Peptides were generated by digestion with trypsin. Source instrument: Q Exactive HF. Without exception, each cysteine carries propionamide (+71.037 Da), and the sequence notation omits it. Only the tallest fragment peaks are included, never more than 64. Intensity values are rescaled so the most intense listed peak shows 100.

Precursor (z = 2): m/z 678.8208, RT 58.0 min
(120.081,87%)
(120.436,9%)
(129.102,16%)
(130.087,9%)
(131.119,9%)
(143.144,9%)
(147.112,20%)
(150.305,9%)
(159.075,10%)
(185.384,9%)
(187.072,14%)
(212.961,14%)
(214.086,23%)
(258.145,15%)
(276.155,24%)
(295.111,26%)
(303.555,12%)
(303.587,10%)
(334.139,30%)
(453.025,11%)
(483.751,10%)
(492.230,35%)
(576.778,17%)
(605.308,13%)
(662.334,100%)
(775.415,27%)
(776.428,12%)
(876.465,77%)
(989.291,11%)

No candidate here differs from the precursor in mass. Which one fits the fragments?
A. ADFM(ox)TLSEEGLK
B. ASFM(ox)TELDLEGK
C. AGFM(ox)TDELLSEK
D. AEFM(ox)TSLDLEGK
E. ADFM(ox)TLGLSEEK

Option E. b and y ions matched to peaks: 6 for A, 2 for B, 2 for C, 1 for D and 9 for E.

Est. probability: 99%
Peaks accounted for: 120.081 = immonium F | 129.102 = y1-H2O | 130.087 = y1-NH3 | 147.112 = y1 | 159.075 = a2 | 187.072 = b2 | 258.145 = y2-H2O | 276.155 = y2 | 295.111 = FM(ox) internal | 334.139 = b3 | 492.230 = y4 | 576.778 = y10-H2O 2+ | 605.308 = y5 | 662.334 = y6 | 775.415 = y7 | 876.465 = y8